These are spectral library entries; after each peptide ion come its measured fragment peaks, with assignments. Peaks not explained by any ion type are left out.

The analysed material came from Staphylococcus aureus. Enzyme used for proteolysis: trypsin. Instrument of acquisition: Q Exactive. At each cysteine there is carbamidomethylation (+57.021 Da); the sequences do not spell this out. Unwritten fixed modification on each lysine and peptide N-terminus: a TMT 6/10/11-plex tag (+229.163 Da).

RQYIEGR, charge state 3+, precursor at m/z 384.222
101.071	111	imm(Q)
102.055	103	imm(E)
112.087	276	imm(R-17)
136.076	999	imm(Y)
157.108	36	y1-18
158.092	332	y1-17
175.119	394	y1
215.114	157	y2-17
230.170	160	cleaved tag
232.140	888	y2
243.134	43	internal-IE
343.172	194	y3-18
358.276	56	a1
361.183	942	y3
386.271	488	b1
486.335	226	a2
497.303	799	b2-17
514.329	137	b2
637.330	300	y5
649.398	298	a3
660.366	397	b3-17
677.392	227	b3
747.377	75	y6-18
748.363	93	y6-17
762.482	389	a4
765.390	171	y6
773.451	47	b4-17
790.476	113	b4
891.524	181	a5
919.519	253	b5
Confidence in the match: 0.99

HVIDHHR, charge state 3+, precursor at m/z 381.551
110.071	598	imm(H)
112.087	31	imm(R-17)
158.092	38	y1-17
175.119	387	y1
225.098	23	internal-DH-28
230.170	274	cleaved tag
247.130	17	internal-HH-28
253.093	40	internal-DH
275.125	67	internal-HH
294.167	35	y2-18
295.151	83	y2-17
312.177	253	y2
330.172	17	y5-18(2+)
339.178	11	y5(2+)
339.234	294	a1
366.177	15	internal-IDH
367.229	999	b1
390.152	22	internal-DHH
432.210	39	y3-17
438.302	69	a2
449.236	546	y3
466.297	368	b2
546.252	47	y4-18
551.386	40	a3
564.263	247	y4
579.381	43	b3
659.337	27	y5-18
677.347	78	y5
694.408	159	b4
758.404	11	y6-18
776.416	29	y6
803.474	13	a5
813.455	11	b5-18
831.467	12	b5
Confidence in the match: 0.99

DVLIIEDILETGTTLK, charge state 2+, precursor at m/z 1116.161
227.175	19	internal-LI
230.170	340	cleaved tag
243.134	17	internal-IE
345.196	430	b1
358.160	44	internal-IED
376.275	400	y1
416.270	183	a2
444.265	538	b2
471.244	39	internal-IIED
489.359	166	y2
529.354	111	a3
557.349	999	b3
590.407	163	y3
642.437	106	a4
670.432	896	b4
691.454	94	y4
748.476	250	y5
755.520	29	a5
783.516	362	b5
831.512	25	y6-18
849.522	330	y6
884.566	20	a6
912.559	193	b6
960.556	55	y7-18
978.566	236	y7
1027.586	628	b7
1073.637	17	y8-18
1091.650	261	y8
1112.674	41	a8
1140.670	233	b8
1186.728	18	y9-18
1204.733	215	y9
1253.753	126	b9
1301.747	19	y10-18
1319.760	170	y10
1382.795	130	b10
1430.792	56	y11-18
1448.804	248	y11
1465.833	20	b11-18
1483.845	39	b11
1543.874	32	y12-18
1561.886	300	y12
1656.959	19	y13-18
1674.970	130	y13
1788.055	72	y14
1887.124	32	y15
Confidence in the match: 0.99

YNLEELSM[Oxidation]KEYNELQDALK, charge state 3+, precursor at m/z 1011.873
230.170	999	cleaved tag
365.238	147	a1
376.275	629	y1
393.233	211	b1
479.282	51	a2
489.359	214	y2
507.276	256	b2
560.396	746	y3
592.365	85	a3
620.360	139	b3
675.423	246	y4
721.408	52	a4
749.402	213	b4
803.481	179	y5
850.450	58	a5
878.445	266	b5
916.566	158	y6
990.542	275	precursor-64(3+)
1045.612	74	y7
1078.562	95	b7
1159.651	80	y8
1322.714	96	y9
1451.763	52	y10
1518.852	81	b9-64
1647.899	90	b10-64
Confidence in the match: 0.99